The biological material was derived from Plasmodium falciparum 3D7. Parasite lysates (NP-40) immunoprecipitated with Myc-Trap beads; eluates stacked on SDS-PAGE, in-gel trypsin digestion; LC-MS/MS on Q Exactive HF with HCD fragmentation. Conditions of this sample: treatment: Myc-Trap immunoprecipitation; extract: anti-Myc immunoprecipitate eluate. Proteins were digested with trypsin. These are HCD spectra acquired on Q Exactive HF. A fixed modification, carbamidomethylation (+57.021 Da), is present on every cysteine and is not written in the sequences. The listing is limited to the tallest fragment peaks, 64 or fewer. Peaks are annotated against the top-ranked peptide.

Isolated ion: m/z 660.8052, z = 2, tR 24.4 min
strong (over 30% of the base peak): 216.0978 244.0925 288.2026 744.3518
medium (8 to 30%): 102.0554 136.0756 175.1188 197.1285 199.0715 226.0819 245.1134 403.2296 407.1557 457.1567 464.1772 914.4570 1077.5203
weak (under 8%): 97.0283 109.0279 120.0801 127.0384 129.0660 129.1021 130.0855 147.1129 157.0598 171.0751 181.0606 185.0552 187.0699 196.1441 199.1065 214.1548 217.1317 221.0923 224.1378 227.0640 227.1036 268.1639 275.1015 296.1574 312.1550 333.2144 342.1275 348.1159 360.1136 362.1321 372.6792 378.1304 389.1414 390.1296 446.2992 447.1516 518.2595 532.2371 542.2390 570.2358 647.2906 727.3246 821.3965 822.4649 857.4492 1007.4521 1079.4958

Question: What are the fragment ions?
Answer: 102.0554 = imm(E); 136.0756 = imm(Y); 175.1188 = y1; 199.1065 = int. PE-CO; 216.0978 = a2; 221.0923 = int. YG; 226.0819 = b2-H2O; 227.0640 = b2-NH3; 227.1036 = int. PE; 244.0925 = b2; 268.1639 = int. GIP; 288.2026 = y2; 342.1275 = int. PED; 372.6792 = y6++; 389.1414 = b3-H2O; 390.1296 = b3-NH3; 403.2296 = y3; 407.1557 = b3; 447.1516 = b4-NH3; 457.1567 = int. PEDD; 464.1772 = b4; 518.2595 = y4; 570.2358 = int. PEDDI; 727.3246 = y6-NH3; 744.3518 = y6; 914.4570 = y8; 1077.5203 = y9

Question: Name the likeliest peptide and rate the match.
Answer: {"NEYGIPEDDIR": "very strong, 99%"}

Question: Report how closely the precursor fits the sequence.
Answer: Expected m/z 660.8070; deviation -2.7 ppm.